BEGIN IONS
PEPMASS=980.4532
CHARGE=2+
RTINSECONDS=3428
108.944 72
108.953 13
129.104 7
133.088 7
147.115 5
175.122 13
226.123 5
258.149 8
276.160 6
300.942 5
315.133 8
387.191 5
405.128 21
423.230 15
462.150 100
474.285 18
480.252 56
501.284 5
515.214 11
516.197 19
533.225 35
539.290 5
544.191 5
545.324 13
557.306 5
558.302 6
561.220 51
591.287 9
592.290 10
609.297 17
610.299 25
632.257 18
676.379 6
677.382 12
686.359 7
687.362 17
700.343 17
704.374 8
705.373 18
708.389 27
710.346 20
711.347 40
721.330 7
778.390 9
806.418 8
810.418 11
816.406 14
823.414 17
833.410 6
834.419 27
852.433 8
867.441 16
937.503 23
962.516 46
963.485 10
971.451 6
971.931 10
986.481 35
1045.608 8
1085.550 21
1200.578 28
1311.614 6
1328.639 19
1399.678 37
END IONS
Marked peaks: y1 = 175.122 | y5 = 474.285 | y6 = 545.324 | y7 = 708.389 | y8 = 823.414 | y9 = 986.481 | y10 = 1085.550 | y11 = 1200.578 | y12 = 1328.639 | y13 = 1399.678 | y13++ = 700.343 | y15++ = 778.390 | b3 = 405.128 | b4 = 462.150 | b5 = 561.220 | b6 = 632.257 | y12-NH3 = 1311.614 | b5-NH3 = 544.191 | a5 = 533.225 | prec-H2O++ = 971.451 | prec-NH3++ = 971.931 | internal AQD = 315.133
Proposed peptide: C[Pyro-carbamidomethyl]FNGVAQDVYDYAGGGKR 0.70
Neutral mass: 1958.892 Da

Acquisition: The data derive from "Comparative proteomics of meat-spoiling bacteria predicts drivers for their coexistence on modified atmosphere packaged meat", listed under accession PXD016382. Recorded for this sample: material: bacterial cells; medium: meat simulation medium; time: exponential growth phase. The peptides come from proteins digested with trypsin. Data were collected with HCD fragmentation on Q Exactive HF-X.